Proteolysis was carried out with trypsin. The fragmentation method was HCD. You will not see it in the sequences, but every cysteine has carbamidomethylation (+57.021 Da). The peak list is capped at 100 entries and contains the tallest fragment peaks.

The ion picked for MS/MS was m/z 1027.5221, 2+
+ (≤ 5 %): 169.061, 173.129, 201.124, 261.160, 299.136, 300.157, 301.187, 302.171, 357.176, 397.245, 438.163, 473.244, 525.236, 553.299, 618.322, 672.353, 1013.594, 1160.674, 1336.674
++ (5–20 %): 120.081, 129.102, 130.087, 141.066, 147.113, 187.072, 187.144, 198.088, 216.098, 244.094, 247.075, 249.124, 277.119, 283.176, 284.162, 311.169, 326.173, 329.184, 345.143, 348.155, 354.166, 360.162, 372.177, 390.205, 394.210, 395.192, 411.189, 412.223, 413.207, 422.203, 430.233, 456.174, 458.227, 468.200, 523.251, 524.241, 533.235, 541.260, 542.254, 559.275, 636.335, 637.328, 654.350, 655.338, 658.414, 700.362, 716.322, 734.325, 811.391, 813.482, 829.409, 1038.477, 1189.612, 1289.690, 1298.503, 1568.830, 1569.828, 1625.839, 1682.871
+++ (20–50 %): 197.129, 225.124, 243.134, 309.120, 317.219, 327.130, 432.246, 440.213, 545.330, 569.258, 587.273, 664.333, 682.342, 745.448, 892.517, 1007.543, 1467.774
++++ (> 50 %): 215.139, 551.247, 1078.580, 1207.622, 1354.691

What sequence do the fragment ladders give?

The precursor's neutral mass is 2053.030 Da, given m/z 1027.5221 and charge 2+.

y ions: C-terminus first, starting mass water plus a proton (19.018):
y1 147.113: +128.095 = K
y3 317.219: +170.106 = a gap, perhaps A + V, or G + L/I
y4 432.246: +115.027 = D
y5 545.330: +113.084 = L/I
y6 658.414: +113.084 = L/I
y7 745.448: +87.034 = S
y8 892.517: +147.069 = F
y9 1007.543: +115.026 = D
y10 1078.580: +71.037 = A
y11 1207.622: +129.042 = E
y12 1354.691: +147.069 = F
y13 1467.774: +113.083 = L/I
y14 1568.830: +101.056 = T
y15 1625.839: +57.009 = G
y16 1682.871: +57.032 = G
Subtract the last y ion from the whole peptide (MH+): 371.17 = a gap (residues unknown)

Reading from the N-terminal end, the b series starts at a proton (1.007):
b2 243.134: +242.127 = a gap, perhaps E + L/I, or K + N
b3 372.177: +129.043 = E
b ion 587.273: +215.096 = a gap, perhaps N + T, or Q + S

Partial sequence: [gap 242.127]EGGTLFEADFSLLD[gap 170.106]K. L is written for L/I.

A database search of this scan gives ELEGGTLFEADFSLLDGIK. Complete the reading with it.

Gap 242.127 -> EL (242.127)
Gap 170.106 -> GI (170.106)
Peptide mass: 2053.026 Da (calculated).

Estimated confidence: 0.99
Fragment matches:
y1+: 147.113
y3+: 317.219
y4+: 432.246
y5+: 545.330
y6+: 658.414
y7+: 745.448
y8+: 892.517
y9+: 1007.543
y10+: 1078.580
y11+: 1207.622
y12+: 1354.691
y13+: 1467.774
y14+: 1568.830
y15+: 1625.839
y16+: 1682.871
b2+: 243.134
b3+: 372.177
b6+: 587.273
y1-H2O+: 129.102
y1-NH3+: 130.087
y11-H2O+: 1189.612
y12-H2O+: 1336.674
b2-H2O+: 225.124
b3-H2O+: 354.166
b4-H2O+: 411.189
b6-H2O+: 569.258
b7-H2O+: 682.342
b8-H2O+: 829.409
a2+: 215.139
a6+: 559.275
internal EG-H2O: 169.061
internal SL-CO: 173.129
internal EG: 187.072
internal GGT-H2O: 198.088
internal SL: 201.124
internal GGT: 216.098
internal EGG: 244.094
internal FE-CO: 249.124
internal LF: 261.160
internal FE: 277.119
internal LEG: 300.157
internal GGTL: 329.184
internal EGGT: 345.143
internal FEA: 348.155
internal LEGG: 357.176
internal LFE: 390.205
imm(F): 120.081
y14+ 13C: 1569.828